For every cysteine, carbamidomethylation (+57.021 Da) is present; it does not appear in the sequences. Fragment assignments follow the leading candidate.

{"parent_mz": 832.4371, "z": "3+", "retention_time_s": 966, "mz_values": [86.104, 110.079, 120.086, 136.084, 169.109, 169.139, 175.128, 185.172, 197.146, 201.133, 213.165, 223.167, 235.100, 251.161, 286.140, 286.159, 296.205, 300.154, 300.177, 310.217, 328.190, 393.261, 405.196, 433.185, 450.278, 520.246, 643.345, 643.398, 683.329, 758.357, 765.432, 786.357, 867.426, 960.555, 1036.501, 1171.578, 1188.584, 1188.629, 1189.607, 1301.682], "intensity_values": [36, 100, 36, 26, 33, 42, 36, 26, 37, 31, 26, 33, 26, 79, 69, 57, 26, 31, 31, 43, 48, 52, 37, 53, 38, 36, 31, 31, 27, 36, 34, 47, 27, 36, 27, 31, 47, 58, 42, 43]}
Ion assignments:
643.345	y5
960.555	y8 +GFI
1188.629	y10 +PM
1301.682	y11 +L
296.205	b3 +VPV
1171.578	y10-NH3
1189.607	y20-H2O++
169.139	a2
Candidates:
#1 VPVIYEENHLLPMGFIHLAFR (confidence 0.90)
Mods: none
Precursor mass error: -12.0 ppm
Matched intensity: 19%
Cleavages seen: 5 of 20
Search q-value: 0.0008
Source protein: Non-peptidase homolog YmxG (ymxG, O25371)
Protein positions: 31-51

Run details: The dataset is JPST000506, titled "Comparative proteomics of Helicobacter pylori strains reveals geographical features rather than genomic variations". The sample: organism: Helicobacter pylori. Digest: trypsin.